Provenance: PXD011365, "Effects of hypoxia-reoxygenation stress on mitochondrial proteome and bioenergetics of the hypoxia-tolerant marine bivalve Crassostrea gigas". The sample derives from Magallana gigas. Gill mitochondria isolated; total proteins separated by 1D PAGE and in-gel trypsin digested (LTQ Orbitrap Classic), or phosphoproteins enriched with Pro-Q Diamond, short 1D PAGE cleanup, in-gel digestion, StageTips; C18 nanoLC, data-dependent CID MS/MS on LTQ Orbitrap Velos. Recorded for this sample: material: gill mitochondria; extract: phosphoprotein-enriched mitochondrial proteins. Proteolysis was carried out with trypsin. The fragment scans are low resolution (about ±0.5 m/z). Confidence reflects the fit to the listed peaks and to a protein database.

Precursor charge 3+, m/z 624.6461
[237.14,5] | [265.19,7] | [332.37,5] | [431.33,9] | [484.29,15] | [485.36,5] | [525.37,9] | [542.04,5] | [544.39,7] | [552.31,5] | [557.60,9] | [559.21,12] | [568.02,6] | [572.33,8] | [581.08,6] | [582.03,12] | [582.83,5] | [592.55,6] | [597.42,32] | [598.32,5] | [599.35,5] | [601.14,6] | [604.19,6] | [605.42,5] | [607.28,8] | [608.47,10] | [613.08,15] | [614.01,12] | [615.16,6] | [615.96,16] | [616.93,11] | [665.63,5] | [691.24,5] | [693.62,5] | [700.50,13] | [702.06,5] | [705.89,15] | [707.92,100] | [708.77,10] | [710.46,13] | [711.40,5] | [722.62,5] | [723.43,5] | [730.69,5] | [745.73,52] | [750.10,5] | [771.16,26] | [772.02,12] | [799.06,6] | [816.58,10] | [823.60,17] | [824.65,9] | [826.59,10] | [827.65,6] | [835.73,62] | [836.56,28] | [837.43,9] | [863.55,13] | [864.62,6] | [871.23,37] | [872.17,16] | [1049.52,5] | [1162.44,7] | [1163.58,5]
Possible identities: {"MAEMAEKEELILAHEK": 0.99}
Modified residues: none; Calculated monoisotopic mass: 1870.9169 Da; Error: -0.2 ppm; Intensity explained: 38%; Backbone bonds with an ion: 10 of 15; Stretches of unproven order: M4-E9
Peak identities: 835.73 y14++; 871.23 y15++; 597.42 y5+; 771.16 y13++; 823.60 y7+; 484.29 y4+; 710.46 y6+; 863.55 b15++; 582.03 b10++; 826.59 y14-H2O++; 824.65 y7+ isotope; 525.37 b9++; 557.60 y14+++; 1162.44 b10+; 799.06 b14++; 598.32 y5+ isotope; 711.40 y6+ isotope; 730.69 b13++; 1163.58 b10+ isotope; 1049.52 b9+; 485.36 y4+ isotope